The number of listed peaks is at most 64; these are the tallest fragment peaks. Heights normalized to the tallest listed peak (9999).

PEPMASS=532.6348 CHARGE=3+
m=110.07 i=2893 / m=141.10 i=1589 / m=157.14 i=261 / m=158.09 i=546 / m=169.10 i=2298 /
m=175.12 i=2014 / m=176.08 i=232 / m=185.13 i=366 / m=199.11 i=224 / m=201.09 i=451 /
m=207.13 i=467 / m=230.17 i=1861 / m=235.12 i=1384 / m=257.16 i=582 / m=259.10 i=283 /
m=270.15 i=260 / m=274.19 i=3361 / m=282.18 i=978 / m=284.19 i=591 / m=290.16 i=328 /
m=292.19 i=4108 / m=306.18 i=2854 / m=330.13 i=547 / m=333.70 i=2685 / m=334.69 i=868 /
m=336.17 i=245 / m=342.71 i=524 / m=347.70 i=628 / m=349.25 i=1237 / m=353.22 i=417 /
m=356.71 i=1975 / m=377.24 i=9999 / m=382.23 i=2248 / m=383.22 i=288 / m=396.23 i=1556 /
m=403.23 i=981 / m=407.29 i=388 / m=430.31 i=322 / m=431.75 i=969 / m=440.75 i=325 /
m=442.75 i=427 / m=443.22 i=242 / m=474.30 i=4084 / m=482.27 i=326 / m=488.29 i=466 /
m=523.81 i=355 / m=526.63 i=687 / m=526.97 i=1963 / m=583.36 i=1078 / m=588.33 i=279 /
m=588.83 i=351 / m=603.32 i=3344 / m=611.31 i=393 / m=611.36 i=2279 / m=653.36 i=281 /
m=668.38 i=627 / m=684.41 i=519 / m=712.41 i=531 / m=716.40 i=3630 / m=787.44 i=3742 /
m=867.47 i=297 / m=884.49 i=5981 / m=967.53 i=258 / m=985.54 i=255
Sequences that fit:
1. [TMT6plex]-FPHTPALAEEVR (very high)
Mods: a TMT 6/10/11-plex tag on the N-terminus; Formula: C70[13C]4H115N18[15N]O20; Mass error: +9.7 ppm; Share of listed intensity explained: 82%; Bond coverage: 10 of 11; Source protein: 4Fe-4S ferredoxin-type domain-containing protein (Dhaf_2910, B8FYL0)
Fragment annotation: 110.07 (imm(H)), 141.10 (PA-CO internal), 157.14 (AL-CO internal), 158.09 (y1-NH3), 169.10 (PA internal), 175.12 (y1), 185.13 (AL internal), 199.11 (TP internal), 201.09 (AE internal), 207.13 (PH-CO internal), 230.17 (whole tag), 235.12 (PH internal), 257.16 (y2-NH3), 259.10 (EE internal), 270.15 (TPA internal), 274.19 (y2), 282.18 (PAL internal), 306.18 (b3++), 330.13 (AEE internal), 336.17 (PHT internal), 347.70 (b4-H2O++), 349.25 (a1), 353.22 (PALA internal), 356.71 (b4++), 377.24 (b1), 396.23 (b5-H2O++), 403.23 (y3), 431.75 (b6-H2O++), 440.75 (b6++), 442.75 (y8++), 443.22 (LAEE internal), 474.30 (b2), 482.27 (PALAE internal), 488.29 (b7-H2O++), 523.81 (b8-H2O++), 526.63 (precursor-H2O+++), 583.36 (a3), 588.33 (b9-H2O++), 588.83 (b9-H2O++ M+1), 603.32 (y5), 611.31 (PALAEE internal), 611.36 (b3), 684.41 (a4), 712.41 (b4), 716.40 (y6), 787.44 (y7), 867.47 (y8-NH3), 884.49 (y8), 967.53 (y9-H2O), 985.54 (y9)

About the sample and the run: Taxonomy: Desulfitobacterium hafniense DCB-2. Recorded for this sample: strain: DCB-2; material: cells; extract: OFF-Gel peptide fraction; fraction: 05. Protease: trypsin. Setup: Orbitrap Fusion Lumos, HCD.